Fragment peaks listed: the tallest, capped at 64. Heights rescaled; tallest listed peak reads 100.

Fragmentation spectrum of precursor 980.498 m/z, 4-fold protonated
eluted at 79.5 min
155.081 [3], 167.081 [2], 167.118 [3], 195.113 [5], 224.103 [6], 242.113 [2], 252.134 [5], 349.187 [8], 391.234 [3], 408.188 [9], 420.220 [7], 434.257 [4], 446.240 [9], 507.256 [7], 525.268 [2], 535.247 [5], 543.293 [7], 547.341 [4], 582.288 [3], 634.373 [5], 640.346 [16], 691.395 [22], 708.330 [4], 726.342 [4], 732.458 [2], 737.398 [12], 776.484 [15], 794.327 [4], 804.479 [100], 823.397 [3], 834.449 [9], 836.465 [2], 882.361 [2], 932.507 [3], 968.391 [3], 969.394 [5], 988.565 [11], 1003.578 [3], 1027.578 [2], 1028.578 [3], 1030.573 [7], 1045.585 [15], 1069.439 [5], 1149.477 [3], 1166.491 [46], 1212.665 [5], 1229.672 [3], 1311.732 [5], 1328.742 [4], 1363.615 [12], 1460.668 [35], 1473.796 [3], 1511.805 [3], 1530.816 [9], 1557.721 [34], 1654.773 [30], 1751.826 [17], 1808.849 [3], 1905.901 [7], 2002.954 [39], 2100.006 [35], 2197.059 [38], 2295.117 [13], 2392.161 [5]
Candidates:
1) [TMTpro]-ELSGLPSGPSVGSGPPPPPPGPPPPPVPTSSGSDDSASR | good
PTMs: a TMTpro tag on the N-terminus
Calculated mass: 3917.9608 Da
Intensity explained: 43%
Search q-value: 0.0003
Protein match: Adenylyl cyclase-associated protein 1 (Cap1, Q08163)
Measured neutral mass: 3917.963 Da
Order not shown by the fragments: P6-S7, P9-S10, G12-V27, G32-D34, S36-R39
Peak identities:
PSG-18 internal	224.103
PSG internal	242.113
GPP internal	252.134
GPPP internal	349.187
PPPV internal	391.234
y4	420.220
b1	434.257
PPPPG internal	446.240
PSGPSV internal	525.268
y5	535.247
PPPPPG internal	543.293
b2	547.341
b3	634.373
b4	691.395
a5	776.484
y8	794.327
b5	804.479
y10	968.391
b7	988.565
b8-18	1027.578
b8-18 13C	1028.578
b8	1045.585
y11	1069.439
y12	1166.491
b10	1229.672
b11	1328.742
b14-18	1511.805

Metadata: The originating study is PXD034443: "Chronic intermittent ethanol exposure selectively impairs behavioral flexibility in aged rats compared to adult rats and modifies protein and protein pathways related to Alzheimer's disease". Species of origin: Rattus norvegicus. Conditions of this sample: material: hippocampus; time: young adult (8 weeks old at start); tmt mix: ethanol gavage and water gavage rats; fraction: 21. Enzyme used for proteolysis: trypsin. Analysis was carried out on Q Exactive HF.